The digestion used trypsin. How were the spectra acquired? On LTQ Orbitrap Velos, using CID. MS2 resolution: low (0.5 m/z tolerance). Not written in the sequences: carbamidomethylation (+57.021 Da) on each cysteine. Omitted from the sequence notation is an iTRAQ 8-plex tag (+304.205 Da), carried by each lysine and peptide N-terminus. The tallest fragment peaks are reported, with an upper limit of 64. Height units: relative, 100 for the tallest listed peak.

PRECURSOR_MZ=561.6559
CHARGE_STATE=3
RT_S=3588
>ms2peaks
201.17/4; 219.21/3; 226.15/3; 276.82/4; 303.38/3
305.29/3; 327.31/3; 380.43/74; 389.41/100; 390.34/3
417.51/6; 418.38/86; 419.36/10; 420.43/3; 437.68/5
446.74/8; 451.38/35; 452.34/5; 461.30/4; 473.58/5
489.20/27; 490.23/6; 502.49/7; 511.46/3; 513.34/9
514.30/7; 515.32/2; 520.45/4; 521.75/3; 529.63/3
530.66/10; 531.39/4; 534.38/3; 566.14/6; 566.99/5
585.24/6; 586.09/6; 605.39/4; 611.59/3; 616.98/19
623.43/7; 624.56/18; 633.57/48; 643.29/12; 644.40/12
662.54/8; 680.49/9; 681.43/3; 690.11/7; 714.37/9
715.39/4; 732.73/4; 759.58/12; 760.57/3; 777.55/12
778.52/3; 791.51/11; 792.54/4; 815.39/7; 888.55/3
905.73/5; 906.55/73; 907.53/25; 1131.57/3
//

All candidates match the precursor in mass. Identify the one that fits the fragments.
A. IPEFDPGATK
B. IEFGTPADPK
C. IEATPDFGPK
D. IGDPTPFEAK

(A)

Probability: 0.99
Peak annotations: 389.41 y5++; 418.38 b1+; 380.43 y5-H2O++; 906.55 b5+; 633.57 y9++; 451.38 y1+; 907.53 b5+ iso1; 616.98 b9++; 624.56 y9-H2O++; 759.58 y5-H2O+; 644.40 b3+; 777.55 y5+; 791.51 b4+; 419.36 b1+ iso1; 530.66 b7++; 680.49 y4+; 446.74 y6++; 662.54 y4-H2O+; 623.43 y3+; 502.49 b6++; 452.34 y1+ iso1; 520.45 y7++; 276.82 y2++; 792.54 b4+ iso1; 778.52 y5+ iso1; 888.55 b5-H2O+; 760.57 y5-H2O+ iso1; 1131.57 b8+; 534.38 y2-H2O+; 681.43 y4+ iso1